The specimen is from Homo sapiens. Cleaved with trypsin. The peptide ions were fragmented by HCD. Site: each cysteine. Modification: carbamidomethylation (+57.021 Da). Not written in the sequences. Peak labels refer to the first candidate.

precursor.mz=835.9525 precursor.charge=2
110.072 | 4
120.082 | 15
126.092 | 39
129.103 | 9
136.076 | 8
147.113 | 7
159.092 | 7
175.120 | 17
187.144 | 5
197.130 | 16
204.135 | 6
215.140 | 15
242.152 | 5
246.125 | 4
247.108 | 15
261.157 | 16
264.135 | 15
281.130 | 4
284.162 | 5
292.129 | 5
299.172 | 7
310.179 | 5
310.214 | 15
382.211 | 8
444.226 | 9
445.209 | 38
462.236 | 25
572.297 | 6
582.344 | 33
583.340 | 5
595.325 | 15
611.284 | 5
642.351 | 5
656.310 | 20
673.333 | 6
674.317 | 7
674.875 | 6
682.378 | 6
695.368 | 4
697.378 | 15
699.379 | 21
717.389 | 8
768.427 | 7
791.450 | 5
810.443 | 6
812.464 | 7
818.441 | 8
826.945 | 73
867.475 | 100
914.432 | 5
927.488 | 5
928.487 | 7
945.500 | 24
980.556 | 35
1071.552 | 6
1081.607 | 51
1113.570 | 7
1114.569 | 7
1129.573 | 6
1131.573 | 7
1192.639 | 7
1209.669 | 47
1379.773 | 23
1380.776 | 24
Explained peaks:
| m/z | ion |
|---|---|
| 175.120 | y1 |
| 582.344 | y4 |
| 697.378 | y5 |
| 810.443 | y6 |
| 867.475 | y7 |
| 980.556 | y8 |
| 1081.607 | y9 |
| 1209.669 | y10 |
| 1379.773 | y11 |
| 292.129 | b2 |
| 462.236 | b3 |
| 1192.639 | y10-17 |
| 444.226 | b3-18 |
| 445.209 | b3-17 |
| 673.333 | b5-18 |
| 674.317 | b5-17 |
| 1071.552 | b9-18 |
| 264.135 | a2 |
| 826.945 | p-18^2 |
| 187.144 | internal TI-28 |
| 197.130 | internal TI-18 |
| 215.140 | internal TI |
| 299.172 | internal K(ac)Q |
| 120.082 | immonium F |
| 126.092 | immonium K(ac)-17 |
| 136.076 | immonium Y |
| 1380.776 | y11 isotope |
Call: QYK(ac)QTIGLDFFLR
Conf.: likely
Alternative assignments: (ac)-QYKQTIGLDFFLR, long shot
Same sequence; the site is what is uncertain.
Taxon: Homo sapiens
Measured neutral mass: 1669.890 Da